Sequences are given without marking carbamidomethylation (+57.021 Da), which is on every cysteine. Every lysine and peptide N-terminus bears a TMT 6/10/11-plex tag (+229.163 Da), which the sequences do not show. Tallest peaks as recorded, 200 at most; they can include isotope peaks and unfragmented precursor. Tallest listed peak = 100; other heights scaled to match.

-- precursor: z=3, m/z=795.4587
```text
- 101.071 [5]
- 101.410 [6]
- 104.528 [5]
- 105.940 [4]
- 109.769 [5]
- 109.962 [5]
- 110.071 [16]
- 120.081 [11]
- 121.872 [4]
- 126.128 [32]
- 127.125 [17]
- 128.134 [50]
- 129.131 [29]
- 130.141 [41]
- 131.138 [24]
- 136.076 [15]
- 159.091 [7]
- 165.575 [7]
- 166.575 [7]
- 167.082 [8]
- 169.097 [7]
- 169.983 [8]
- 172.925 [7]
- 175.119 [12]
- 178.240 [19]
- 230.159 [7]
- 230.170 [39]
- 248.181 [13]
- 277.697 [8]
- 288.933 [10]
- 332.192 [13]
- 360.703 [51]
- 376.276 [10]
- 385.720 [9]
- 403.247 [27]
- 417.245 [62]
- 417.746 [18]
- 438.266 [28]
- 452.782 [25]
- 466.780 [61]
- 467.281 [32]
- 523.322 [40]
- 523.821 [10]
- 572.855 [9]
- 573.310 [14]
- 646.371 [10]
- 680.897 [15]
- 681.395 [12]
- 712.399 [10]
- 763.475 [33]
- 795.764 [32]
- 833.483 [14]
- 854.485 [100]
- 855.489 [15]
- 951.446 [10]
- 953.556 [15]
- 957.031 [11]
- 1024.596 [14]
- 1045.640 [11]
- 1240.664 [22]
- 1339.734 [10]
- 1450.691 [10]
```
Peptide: AHPQGLVLVTDAVPALGLGNGR
Probability: 99%
Mods: only the fixed ones
Elemental formula: C103[13C]4H179N30[15N]O30
Monoisotopic mass: 2383.3539 Da
Precursor mass error: +0.2 ppm
Share of listed intensity explained: 71%
Bond coverage: 12 of 21
Protein match: N-acetylglucosamine-6-phosphate deacetylase (GTPBP3, A0ABI7WKQ7)
Protein positions: 455-476
Taxon: Felis catus
Residues whose order the peaks leave open: A1-H2, P3-Q4, T10-D11, P14-L16, G17-G21
Assignments: 101.071 is imm(Q); 110.071 is imm(H); 126.128 is reporter ion; 127.125 is reporter ion; 128.134 is reporter ion; 129.131 is reporter ion; 130.141 is reporter ion; 131.138 is reporter ion; 169.097 is internal PA; 175.119 is y1; 230.170 is intact tag; 332.192 is b4^2; 360.703 is b5^2; 417.245 is b6^2; 417.746 is b6^2 isotope; 438.266 is b2; 466.780 is b7^2; 467.281 is b7^2 isotope; 523.322 is b8^2; 523.821 is b8^2 isotope; 572.855 is b9^2; 573.310 is y6; 680.897 is b11^2; 681.395 is b11^2 isotope; 833.483 is b6; 854.485 is y9; 855.489 is y9 isotope; 953.556 is y10; 1024.596 is y11; 1045.640 is b8; 1240.664 is y13; 1339.734 is y14

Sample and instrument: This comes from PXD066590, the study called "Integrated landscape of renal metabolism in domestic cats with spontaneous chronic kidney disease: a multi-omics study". Species: Felis catus. Recorded for this sample: material: kidney medulla. Cleavage enzyme: trypsin. The spectra were recorded on Orbitrap Fusion Lumos.